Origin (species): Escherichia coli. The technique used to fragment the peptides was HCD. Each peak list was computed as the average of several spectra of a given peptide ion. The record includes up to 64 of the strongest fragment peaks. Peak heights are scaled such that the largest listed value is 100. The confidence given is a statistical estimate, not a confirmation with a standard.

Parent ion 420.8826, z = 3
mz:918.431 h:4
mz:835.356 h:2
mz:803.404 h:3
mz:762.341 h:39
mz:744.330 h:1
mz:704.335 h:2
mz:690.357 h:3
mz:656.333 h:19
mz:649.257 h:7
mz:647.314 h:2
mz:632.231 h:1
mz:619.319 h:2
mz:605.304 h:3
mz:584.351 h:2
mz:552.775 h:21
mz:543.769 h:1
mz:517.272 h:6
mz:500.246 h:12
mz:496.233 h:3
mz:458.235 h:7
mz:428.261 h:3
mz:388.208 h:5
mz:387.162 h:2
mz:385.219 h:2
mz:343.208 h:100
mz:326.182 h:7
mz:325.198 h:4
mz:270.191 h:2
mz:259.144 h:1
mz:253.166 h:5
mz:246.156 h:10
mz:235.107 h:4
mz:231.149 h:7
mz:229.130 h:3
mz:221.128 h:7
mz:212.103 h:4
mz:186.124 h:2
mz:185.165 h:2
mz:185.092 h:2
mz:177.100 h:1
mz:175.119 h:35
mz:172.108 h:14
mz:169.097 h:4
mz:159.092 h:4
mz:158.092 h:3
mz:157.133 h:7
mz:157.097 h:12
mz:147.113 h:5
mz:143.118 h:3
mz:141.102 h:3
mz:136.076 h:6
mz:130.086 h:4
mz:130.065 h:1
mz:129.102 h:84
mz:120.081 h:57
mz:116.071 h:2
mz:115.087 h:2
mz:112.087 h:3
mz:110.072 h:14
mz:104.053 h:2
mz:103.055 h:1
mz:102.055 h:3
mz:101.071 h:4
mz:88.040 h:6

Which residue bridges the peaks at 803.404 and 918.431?
Observed 115.027, residue mass 115.027, matched to aspartate (D).

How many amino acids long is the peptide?
It has 11 residues.

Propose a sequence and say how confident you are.
GVIRDDFDPAR
Confidence: 99%

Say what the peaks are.
* 175.119 = y1
* 246.156 = y2
* 343.208 = y3
* 172.108 = y3²⁺
* 458.235 = y4
* 605.304 = y5
* 835.356 = y7
* 496.233 = y8²⁺
* 552.775 = y9²⁺
* 157.097 = b2
* 656.333 = b6
* 803.404 = b7
* 918.431 = b8
* 543.769 = b10²⁺
* 158.092 = y1-NH3
* 229.130 = y2-NH3
* 325.198 = y3-H2O
* 326.182 = y3-NH3
* 129.102 = a2
* 141.102 = int PA-CO
* 169.097 = int PA
* 270.191 = int IR
* 385.219 = int IRD
* 387.162 = int RDD
* 500.246 = int IRDD
* 88.040 = D immonium
* 112.087 = R-NH3 immonium
* 120.081 = F immonium

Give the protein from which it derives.
Tryptophan biosynthesis protein TrpCF (trpC, P00909), residues 63 to 73.